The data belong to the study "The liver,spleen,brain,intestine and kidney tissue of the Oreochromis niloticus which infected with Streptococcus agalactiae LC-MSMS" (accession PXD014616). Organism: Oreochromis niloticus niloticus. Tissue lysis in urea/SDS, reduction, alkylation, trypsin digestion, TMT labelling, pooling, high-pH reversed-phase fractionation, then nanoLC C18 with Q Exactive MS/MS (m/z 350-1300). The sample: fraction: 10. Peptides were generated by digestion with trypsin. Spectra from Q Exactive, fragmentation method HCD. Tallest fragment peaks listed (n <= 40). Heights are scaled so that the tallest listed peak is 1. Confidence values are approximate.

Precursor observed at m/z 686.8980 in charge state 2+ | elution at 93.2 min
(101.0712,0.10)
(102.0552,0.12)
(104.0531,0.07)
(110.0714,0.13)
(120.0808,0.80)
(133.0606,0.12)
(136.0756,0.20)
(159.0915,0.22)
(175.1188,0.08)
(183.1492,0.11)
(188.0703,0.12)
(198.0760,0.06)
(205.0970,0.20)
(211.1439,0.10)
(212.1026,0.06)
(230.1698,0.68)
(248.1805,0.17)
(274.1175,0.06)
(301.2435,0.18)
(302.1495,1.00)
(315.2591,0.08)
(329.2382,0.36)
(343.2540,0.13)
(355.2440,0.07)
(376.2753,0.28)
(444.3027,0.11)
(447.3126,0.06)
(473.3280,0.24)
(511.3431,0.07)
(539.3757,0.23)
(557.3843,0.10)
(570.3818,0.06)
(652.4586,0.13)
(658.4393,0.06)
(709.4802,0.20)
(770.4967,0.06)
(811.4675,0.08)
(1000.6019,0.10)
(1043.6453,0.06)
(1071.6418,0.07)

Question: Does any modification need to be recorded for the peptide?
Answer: Yes - a TMT 6/10/11-plex tag on the N-terminus.

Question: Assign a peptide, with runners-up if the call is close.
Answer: (+229.16)-VPLIGFSGAPW (confidence 99%)

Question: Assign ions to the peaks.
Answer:
302.1495	y2
120.0808	imm(F)
230.1698	intact tag
329.2382	b1
539.3757	b3
159.0915	imm(W)
709.4802	b5
205.0970	y1
301.2435	a1
652.4586	b4
183.1492	internal PL-CO
211.1439	internal PL
1000.6019	b8
1071.6418	b9
1043.6453	a9

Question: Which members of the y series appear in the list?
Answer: y1 and y2.

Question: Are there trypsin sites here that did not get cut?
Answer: Zero missed sites.

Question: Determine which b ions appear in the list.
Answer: b1, b3, b4, b5, b8 and b9.

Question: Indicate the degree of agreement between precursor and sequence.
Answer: m/z (calc) = 686.8950; error = +4.4 ppm.